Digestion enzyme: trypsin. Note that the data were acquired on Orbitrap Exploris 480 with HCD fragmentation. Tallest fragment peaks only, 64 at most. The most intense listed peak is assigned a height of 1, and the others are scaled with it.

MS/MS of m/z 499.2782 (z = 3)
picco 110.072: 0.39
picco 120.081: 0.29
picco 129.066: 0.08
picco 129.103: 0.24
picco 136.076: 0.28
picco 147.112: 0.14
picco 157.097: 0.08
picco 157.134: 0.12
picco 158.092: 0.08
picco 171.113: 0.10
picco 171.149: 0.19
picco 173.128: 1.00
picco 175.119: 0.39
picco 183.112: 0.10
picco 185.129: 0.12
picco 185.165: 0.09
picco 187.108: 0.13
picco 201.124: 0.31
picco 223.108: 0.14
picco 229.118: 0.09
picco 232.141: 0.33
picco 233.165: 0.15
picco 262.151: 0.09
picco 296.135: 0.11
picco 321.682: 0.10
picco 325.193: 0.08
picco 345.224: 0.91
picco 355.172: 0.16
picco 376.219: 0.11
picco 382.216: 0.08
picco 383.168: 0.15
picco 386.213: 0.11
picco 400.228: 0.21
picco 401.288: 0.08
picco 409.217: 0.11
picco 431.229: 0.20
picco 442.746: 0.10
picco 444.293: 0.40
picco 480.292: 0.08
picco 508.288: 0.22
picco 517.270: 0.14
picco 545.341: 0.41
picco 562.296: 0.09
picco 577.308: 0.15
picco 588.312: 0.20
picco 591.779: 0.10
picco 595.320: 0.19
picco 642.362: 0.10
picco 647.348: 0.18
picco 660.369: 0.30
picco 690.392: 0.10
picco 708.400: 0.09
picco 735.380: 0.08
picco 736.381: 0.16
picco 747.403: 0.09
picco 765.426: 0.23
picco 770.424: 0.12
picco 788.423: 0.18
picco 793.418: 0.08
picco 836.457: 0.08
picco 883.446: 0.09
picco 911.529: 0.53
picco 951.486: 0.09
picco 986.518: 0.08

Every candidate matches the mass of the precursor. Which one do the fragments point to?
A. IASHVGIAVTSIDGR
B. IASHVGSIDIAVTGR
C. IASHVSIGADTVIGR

Answer: C

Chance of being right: 99%
Peak identities: Imm-H (110.072) | int(GA) (129.066) | a2 (157.134) | y1-NH3 (158.092) | int(IG) (171.113) | int(SI-CO) (173.128) | y1 (175.119) | int(SI-H2O) (183.112) | b2 (185.129) | int(VS) (187.108) | int(SI) (201.124) | y2 (232.141) | int(ASH) (296.135) | y6-H2O++ (321.682) | y3 (345.224) | b4 (409.217) | y9-NH3++ (442.746) | y4 (444.293) | a5 (480.292) | b5 (508.288) | y5 (545.341) | b6-H2O (577.308) | b6 (595.320) | y6-H2O (642.362) | y13-H2O++ (647.348) | y6 (660.369) | b7-H2O (690.392) | b7 (708.400) | b8 (765.426) | y8-H2O (770.424) | y8 (788.423) | b9 (836.457) | b10 (951.486)